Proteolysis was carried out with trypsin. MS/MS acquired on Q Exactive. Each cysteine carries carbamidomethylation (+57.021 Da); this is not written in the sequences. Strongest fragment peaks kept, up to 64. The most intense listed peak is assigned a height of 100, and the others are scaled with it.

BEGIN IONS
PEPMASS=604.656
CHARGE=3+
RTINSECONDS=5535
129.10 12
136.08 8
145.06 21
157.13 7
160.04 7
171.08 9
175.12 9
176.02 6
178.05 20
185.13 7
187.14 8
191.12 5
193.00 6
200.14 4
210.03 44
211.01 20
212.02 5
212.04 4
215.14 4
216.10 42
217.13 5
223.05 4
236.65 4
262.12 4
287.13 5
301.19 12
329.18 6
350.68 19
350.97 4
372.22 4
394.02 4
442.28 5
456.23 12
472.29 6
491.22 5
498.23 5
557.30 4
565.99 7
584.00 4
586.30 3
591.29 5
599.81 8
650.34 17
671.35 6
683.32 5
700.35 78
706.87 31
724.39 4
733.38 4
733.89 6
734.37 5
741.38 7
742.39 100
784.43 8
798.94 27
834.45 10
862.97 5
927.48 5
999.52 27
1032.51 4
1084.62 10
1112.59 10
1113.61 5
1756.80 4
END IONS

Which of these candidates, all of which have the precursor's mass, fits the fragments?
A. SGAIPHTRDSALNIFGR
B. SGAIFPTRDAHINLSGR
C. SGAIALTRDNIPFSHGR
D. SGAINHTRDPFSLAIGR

Pick C, SGAIALTRDNIPFSHGR. Number of matched b and y ions: 8 for A, 8 for B, 16 for C and 9 for D.

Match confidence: 0.99
Peak assignments: y13++ at 742.39 | y6 at 700.35 | b3 at 216.10 | y12++ at 706.87 | y14++ at 798.94 | b10 at 999.52 | b2 at 145.06 | y6++ at 350.68 | y11++ at 650.34 | y4 at 456.23 | a4 at 301.19 | y15++ at 834.45 | y1 at 175.12 | y10++ at 599.81 | internal LT-CO at 187.14 | internal AI at 185.13 | internal AI-CO at 157.13 | b4 at 329.18 | y13-H2O++ M+1 at 733.89 | y8 at 927.48 | y6-NH3 at 683.32 | y16++ at 862.97 | y10-NH3++ at 591.29 | internal ALTR at 442.28 | internal LT at 215.14 | y13-H2O++ at 733.38